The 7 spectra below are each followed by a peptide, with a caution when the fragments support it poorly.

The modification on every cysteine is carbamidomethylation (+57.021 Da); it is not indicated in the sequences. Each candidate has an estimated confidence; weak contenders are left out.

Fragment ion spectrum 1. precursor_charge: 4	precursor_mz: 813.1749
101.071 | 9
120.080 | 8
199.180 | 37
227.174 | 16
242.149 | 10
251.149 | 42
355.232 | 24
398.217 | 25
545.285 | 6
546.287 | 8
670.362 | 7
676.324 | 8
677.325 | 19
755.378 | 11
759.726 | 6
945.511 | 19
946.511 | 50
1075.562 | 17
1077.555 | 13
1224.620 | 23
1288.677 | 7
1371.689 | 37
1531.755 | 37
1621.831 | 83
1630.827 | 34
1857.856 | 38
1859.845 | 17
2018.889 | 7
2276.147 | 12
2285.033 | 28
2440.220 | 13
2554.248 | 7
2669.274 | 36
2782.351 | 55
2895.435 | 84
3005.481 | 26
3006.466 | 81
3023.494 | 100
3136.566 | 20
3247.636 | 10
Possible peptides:
- IIQLLDDYPKCFIVGADNVGSKQMQQIR, 90%
PTMs: only the fixed ones
Precursor mass error: +0.6 ppm
Precursor neutral mass: 3248.670 Da
Assignments:
y9 1075.562
y11 1288.677
y14 1531.755
y15 1630.827
y20 2276.147
y22 2554.248
y23 2669.274
y24 2782.351
y25 2895.435
y26 3023.494
y27 3136.566
b2 227.174
b3 355.232
y26-18 3005.481
y26-17 3006.466
a2 199.180
internal-IQ 242.149
imm Q 101.071
imm F 120.080

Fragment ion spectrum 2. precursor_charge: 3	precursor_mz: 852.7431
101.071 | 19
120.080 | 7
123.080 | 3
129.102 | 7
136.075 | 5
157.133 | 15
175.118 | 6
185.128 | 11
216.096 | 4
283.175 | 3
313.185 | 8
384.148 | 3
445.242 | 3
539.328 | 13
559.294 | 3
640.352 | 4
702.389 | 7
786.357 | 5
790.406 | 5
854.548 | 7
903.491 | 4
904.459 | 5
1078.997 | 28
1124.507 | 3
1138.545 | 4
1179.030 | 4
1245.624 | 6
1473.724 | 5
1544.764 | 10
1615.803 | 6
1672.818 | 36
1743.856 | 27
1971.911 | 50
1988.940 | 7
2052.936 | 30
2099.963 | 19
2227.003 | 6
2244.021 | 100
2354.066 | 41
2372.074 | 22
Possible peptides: no peptide assigned
Precursor neutral mass: 2555.207 Da

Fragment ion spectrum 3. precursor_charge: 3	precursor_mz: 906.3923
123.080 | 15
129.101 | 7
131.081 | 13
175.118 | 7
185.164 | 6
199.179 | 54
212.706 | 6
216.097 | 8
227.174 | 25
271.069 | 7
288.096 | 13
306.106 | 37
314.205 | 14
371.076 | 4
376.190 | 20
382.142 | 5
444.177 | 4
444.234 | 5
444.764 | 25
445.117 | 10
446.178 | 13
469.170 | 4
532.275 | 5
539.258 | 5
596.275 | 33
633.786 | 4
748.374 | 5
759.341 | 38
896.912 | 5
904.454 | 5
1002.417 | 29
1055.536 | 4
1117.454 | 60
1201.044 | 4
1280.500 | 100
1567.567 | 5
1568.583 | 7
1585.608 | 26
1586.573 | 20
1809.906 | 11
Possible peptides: unidentified
Precursor neutral mass: 2716.155 Da

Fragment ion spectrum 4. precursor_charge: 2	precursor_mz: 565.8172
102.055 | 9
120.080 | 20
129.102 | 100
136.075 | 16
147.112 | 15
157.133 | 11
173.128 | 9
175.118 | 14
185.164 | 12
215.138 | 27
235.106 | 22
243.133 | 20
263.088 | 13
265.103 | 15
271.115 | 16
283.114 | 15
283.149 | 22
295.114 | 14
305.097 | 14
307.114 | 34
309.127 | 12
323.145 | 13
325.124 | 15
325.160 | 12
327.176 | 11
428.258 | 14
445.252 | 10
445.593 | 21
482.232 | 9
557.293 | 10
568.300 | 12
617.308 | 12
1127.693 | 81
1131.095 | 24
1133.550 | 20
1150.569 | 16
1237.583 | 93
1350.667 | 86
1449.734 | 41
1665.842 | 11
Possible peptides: unidentified
Precursor neutral mass: 1129.620 Da

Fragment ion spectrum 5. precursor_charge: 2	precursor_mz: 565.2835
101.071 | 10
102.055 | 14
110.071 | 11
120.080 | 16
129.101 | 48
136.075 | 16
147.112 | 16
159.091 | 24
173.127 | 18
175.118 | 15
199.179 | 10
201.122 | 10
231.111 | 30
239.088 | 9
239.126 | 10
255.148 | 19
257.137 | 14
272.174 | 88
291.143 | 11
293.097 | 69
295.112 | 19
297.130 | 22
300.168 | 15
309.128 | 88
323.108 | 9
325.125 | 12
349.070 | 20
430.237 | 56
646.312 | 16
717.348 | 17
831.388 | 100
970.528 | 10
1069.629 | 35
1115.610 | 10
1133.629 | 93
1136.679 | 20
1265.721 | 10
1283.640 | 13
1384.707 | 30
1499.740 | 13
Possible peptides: unassigned
Precursor neutral mass: 1128.552 Da

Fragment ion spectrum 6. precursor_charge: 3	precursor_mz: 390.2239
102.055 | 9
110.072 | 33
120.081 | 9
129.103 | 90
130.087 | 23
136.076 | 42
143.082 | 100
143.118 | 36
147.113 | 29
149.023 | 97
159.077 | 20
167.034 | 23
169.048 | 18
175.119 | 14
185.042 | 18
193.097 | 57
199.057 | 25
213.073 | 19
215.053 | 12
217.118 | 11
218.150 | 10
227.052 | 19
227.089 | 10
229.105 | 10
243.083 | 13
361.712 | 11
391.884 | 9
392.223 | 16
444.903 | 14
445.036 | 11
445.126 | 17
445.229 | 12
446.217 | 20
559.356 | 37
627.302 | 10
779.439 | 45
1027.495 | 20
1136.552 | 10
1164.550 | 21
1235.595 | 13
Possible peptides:
- AAAAVEPDVVVK, 50%
Precursor neutral mass: 1167.650 Da
Assignments:
y1 147.113
y5 559.356
b2 143.082
y1-18 129.103
y1-17 130.087
imm E 102.055

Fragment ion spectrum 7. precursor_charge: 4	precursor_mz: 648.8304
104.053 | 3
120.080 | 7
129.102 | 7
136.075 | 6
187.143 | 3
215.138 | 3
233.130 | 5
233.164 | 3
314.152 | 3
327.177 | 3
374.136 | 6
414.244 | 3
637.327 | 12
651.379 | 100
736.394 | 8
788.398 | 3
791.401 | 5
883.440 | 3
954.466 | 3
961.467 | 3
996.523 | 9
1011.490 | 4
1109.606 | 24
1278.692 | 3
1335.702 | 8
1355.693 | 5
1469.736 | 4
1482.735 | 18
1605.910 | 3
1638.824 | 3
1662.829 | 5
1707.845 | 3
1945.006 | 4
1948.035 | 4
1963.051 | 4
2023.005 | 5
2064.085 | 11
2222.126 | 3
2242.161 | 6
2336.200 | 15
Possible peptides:
- THLRDM[Oxidation]IILPEM[Oxidation]VGSMVGVYNGK, 90%
PTMs: oxidation on M6 and oxidation on M12
Precursor mass error: +0.6 ppm
Precursor neutral mass: 2591.292 Da
Assignments:
y6 637.327
y7 736.394
y9 954.466
y10 1011.490
b7 883.440
b8 996.523
b9 1109.606
b11 1335.702
b12 1482.735
b13^2 791.401
b14 1638.824
y1-18 129.102
b15-18 1707.845
internal-PEM[Oxidation] 374.136
imm M 104.053
imm Y 136.075

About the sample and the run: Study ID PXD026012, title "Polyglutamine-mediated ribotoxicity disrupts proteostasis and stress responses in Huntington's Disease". Species listed for the study: Homo sapiens and Mus musculus. The digesting enzyme was trypsin. The peak lists were processed by MaxQuant, which moves fragments of known charge to their 1+ m/z.